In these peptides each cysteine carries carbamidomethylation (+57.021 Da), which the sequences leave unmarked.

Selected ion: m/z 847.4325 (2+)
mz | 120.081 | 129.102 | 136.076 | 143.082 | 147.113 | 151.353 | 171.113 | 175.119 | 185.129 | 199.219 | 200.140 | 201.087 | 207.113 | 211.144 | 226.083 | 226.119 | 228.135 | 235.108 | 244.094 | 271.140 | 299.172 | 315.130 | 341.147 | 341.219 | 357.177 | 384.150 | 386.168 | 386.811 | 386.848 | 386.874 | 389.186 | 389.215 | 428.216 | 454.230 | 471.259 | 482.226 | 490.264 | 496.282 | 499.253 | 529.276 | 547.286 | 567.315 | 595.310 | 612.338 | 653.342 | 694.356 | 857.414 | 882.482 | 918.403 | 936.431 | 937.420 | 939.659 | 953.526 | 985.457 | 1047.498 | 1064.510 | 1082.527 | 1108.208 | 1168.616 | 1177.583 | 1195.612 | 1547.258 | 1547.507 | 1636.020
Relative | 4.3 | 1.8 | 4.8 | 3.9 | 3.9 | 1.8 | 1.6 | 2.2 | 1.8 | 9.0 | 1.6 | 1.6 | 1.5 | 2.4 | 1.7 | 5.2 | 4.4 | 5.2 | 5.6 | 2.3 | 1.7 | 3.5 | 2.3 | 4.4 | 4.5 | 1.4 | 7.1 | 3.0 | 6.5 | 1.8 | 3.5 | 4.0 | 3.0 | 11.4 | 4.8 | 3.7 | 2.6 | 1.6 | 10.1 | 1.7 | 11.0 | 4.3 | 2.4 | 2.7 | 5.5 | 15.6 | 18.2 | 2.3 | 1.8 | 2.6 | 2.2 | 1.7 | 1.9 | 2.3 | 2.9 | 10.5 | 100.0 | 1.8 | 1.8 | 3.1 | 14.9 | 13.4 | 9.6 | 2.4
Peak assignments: y1 at 147.113; y4 at 389.215; y5 at 490.264; y6 at 547.286; y7 at 694.356; y8 at 857.414; y10 at 1082.527; y11 at 1195.612; b2 at 143.082; b4 at 386.168; b5 at 499.253; b6 at 612.338; y1-H2O at 129.102; y2-H2O at 200.140; y6-H2O at 529.276; y10-H2O at 1064.510; y11-H2O at 1177.583; b5-NH3 at 482.226; b6-NH3 at 595.310; a5 at 471.259; int AE at 201.087; int LP at 211.144; int EN-H2O at 226.083; int PQ at 226.119; int NL at 228.135; int EN at 244.094; int AEN at 315.130; int NLL at 341.219; int ENL at 357.177; int PQY at 389.186; int AENL at 428.216; F immonium at 120.081; Y immonium at 136.076
Possible identities: {"AAENLLPQYFGTGNAK": "confident"}
Chemical formula: C76H116N20O24
Theoretical neutral mass: 1692.8471 Da
Mass error: +2.0 ppm
Matched intensity: 71%
Measured neutral mass: 1692.850 Da
Order not shown by the fragments: E3-N4, P7-Q8, G13-A15
Probable co-eluting peptide: DFFDTNATKPYAFR/2 at m/z 846.91, with y1 at 175.119; y5 at 653.342; y7 at 882.482; y8 at 953.526; y10 at 1168.616

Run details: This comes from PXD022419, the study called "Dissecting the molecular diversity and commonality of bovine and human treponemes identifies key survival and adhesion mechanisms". The sample: organism: Treponema phagedenis; material: cell pellet. Proteolytic enzyme: trypsin. Source instrument: Q Exactive.